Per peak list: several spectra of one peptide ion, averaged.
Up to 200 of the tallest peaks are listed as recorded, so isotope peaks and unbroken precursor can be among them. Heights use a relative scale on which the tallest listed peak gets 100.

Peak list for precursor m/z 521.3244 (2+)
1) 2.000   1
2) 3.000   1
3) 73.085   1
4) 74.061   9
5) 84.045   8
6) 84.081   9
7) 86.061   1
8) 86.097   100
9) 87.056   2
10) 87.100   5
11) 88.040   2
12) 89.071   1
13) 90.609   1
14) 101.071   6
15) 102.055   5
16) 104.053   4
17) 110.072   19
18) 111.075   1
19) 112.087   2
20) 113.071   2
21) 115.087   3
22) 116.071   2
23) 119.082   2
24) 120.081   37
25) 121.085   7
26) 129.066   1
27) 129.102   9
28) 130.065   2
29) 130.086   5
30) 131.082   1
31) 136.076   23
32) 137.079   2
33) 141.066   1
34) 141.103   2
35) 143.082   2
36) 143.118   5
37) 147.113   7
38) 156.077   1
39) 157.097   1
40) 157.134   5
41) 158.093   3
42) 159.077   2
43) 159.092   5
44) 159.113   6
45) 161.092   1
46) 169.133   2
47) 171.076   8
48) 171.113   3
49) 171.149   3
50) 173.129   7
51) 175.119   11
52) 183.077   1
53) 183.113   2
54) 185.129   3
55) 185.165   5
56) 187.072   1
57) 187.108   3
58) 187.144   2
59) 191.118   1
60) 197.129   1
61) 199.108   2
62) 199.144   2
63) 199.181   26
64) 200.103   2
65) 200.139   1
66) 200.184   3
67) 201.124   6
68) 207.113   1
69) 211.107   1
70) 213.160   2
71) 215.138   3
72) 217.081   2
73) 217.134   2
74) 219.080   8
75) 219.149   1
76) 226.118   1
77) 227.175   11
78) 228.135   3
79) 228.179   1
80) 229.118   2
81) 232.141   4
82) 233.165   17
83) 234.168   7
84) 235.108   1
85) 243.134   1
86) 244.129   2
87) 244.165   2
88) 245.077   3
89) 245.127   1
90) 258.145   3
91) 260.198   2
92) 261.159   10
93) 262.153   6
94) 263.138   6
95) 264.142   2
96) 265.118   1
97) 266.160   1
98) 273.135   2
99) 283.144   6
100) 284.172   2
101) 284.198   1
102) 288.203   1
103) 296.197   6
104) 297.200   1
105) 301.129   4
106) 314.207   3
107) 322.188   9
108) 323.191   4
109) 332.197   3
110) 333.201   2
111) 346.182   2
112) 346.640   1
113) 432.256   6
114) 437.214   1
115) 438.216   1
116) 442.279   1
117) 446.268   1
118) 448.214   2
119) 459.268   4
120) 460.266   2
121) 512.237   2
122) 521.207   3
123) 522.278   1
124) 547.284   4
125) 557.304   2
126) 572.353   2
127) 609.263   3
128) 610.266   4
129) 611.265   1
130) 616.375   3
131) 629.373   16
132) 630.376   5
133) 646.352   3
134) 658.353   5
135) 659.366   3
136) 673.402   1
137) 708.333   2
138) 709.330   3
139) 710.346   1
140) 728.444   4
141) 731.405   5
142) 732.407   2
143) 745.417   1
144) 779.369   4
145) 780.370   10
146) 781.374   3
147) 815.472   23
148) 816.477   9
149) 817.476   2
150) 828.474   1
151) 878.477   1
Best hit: LLSVGLINGR
Reliability: secure
Monoisotopic mass: 1040.6342 Da
Matched intensity: 36%
Bonds covered: 8 of 9
Stretches of unproven order: none
Peak labels: [(86.097, "Imm-L/I"), (87.056, "Imm-N"), (87.100, "Imm-L/I 13C"), (112.087, "Imm-R-NH3"), (158.093, "y1-NH3+"), (175.119, "y1+"), (199.181, "a2+"), (200.184, "a2+ 13C"), (226.118, "internal SVG-H2O"), (227.175, "b2+"), (228.179, "b2+ 13C"), (232.141, "y2+"), (244.129, "internal SVG"), (284.198, "internal GLI"), (296.197, "b3-H2O+"), (297.200, "b3-H2O+ 13C"), (314.207, "b3+"), (346.182, "y3+"), (459.268, "y4+"), (460.266, "y4+ 13C"), (572.353, "y5+"), (629.373, "y6+"), (630.376, "y6+ 13C"), (728.444, "y7+"), (815.472, "y8+"), (816.477, "y8+ 13C"), (817.476, "y8+ 13C2")]

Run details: This sample is of Escherichia coli origin. Frag. method: HCD.